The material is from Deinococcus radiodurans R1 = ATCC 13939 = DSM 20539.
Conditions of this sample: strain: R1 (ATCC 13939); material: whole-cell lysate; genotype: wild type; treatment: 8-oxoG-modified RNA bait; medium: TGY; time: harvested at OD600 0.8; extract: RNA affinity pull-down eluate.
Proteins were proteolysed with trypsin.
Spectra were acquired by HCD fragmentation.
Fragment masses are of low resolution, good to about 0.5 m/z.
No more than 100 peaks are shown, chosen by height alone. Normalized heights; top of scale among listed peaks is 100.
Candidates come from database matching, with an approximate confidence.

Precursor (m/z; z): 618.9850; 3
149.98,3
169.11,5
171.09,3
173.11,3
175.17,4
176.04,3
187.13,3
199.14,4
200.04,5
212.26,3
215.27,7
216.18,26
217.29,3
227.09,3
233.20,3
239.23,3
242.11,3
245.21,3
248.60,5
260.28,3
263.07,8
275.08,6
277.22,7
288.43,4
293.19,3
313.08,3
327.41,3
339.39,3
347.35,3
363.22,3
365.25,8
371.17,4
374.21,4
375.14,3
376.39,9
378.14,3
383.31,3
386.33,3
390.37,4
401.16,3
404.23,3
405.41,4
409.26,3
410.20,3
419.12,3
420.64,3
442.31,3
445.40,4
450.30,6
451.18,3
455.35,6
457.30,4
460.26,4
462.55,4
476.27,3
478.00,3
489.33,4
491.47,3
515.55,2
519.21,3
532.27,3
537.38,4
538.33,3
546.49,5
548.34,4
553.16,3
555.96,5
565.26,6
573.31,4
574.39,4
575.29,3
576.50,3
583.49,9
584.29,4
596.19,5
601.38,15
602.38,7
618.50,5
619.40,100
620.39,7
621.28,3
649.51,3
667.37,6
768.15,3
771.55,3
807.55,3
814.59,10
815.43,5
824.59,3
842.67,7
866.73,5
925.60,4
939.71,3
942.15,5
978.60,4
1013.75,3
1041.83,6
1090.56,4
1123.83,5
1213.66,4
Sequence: IGVKPEFAAQFEESFR
Estimated probability: 99%
Competing matches: -
Mods: none | Calculated monoisotopic mass: 1853.9312 Da | Precursor mass error: +1.1 ppm | Share of listed intensity explained: 10% | Measured neutral mass: 1853.933 Da | Residues the ladder does not order: I1-K4, P5-E6, A9-Q10, S14-F15
Labelled peaks:
175.17,y1
200.04,b4++
313.08,b6++
409.26,y3
667.37,y5
771.55,b7
814.59,y6
815.43,y6 isotope
842.67,b8
1013.75,y8
1041.83,b10